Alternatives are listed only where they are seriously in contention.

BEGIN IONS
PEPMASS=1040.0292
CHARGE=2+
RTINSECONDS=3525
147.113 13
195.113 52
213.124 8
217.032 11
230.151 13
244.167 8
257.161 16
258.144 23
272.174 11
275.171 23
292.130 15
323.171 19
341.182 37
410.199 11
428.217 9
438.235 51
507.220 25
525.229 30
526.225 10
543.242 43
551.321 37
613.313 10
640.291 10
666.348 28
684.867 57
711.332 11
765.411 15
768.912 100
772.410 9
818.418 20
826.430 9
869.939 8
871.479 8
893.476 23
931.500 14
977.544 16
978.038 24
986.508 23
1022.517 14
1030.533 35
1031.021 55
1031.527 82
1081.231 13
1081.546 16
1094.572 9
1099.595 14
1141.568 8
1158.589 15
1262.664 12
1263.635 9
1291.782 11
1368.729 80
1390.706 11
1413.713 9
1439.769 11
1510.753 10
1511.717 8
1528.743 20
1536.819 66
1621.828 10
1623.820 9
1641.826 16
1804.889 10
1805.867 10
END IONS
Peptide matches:
  [+42.0106]-LGQSDPAPLQHQVDIYQK (75%)
  anything else (25%)
Precursor neutral mass: 2078.044 Da
Fragment assignments:
| m/z | ion |
|---|---|
| 147.113 | y1 |
| 195.113 | b2-H2O |
| 213.124 | b2 |
| 257.161 | y2-H2O |
| 258.144 | y2-NH3 |
| 275.171 | y2 |
| 292.130 | int. YQ |
| 323.171 | b3-H2O |
| 341.182 | b3 |
| 410.199 | b4-H2O |
| 428.217 | b4 |
| 438.235 | y3 |
| 525.229 | b5-H2O |
| 543.242 | b5 |
| 551.321 | y4 |
| 640.291 | b6 |
| 666.348 | y5 |
| 684.867 | y11^2 |
| 711.332 | b7 |
| 765.411 | y6 |
| 768.912 | y13^2 |
| 826.430 | y14^2 |
| 869.939 | y15^2 |
| 893.476 | y7 |
| 1030.533 | y8 |
| 1031.021 | precursor-H2O^2 |
| 1031.527 | precursor-NH3^2 |
| 1141.568 | y9-NH3 |
| 1158.589 | y9 |
| 1368.729 | y11 |
| 1413.713 | b13 |
| 1439.769 | y12 |
| 1511.717 | b14-NH3 |
| 1528.743 | b14 |
| 1536.819 | y13 |
| 1623.820 | b15-H2O |
| 1641.826 | b15 |
| 1804.889 | b16 |

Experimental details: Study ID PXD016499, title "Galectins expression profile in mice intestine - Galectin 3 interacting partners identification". Taxonomy: Mus musculus. The study asks whether glycolipid- and galectin-driven (GL-Lect) endocytosis operates in mouse intestinal enterocytes. Galectins in jejunum enterocyte lysates were enriched with lactose beads and identified by MS. His-tagged galectin-3 bound to jejunum (versus PBS alone) was pulled down with Ni-NTA to identify its binding partners. Sample details: strain: C57BL/6; material: jejunum enterocytes. Digested with trypsin. Fragmented by HCD.